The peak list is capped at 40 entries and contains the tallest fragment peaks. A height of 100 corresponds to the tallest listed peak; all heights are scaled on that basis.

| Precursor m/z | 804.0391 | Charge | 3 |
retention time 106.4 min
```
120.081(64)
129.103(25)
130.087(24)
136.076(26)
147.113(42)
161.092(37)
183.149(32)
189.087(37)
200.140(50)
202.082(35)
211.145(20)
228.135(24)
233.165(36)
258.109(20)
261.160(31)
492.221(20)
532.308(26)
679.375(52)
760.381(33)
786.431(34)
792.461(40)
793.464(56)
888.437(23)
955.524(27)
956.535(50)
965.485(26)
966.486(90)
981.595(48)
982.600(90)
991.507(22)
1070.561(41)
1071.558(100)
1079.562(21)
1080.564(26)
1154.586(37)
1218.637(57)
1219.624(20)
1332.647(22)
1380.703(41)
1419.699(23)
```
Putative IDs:
#1 FLNMENETTVDDLQDQLQEK (prob. 60%)
Observed mass: 2409.095 Da
Labelled peaks: 120.081 [imm F], 129.103 [y1-H2O], 130.087 [y1-NH3], 147.113 [y1], 233.165 [a2], 261.160 [b2], 760.381 [y6], 888.437 [y7]

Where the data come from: Protease used: trypsin. Frag. method: HCD.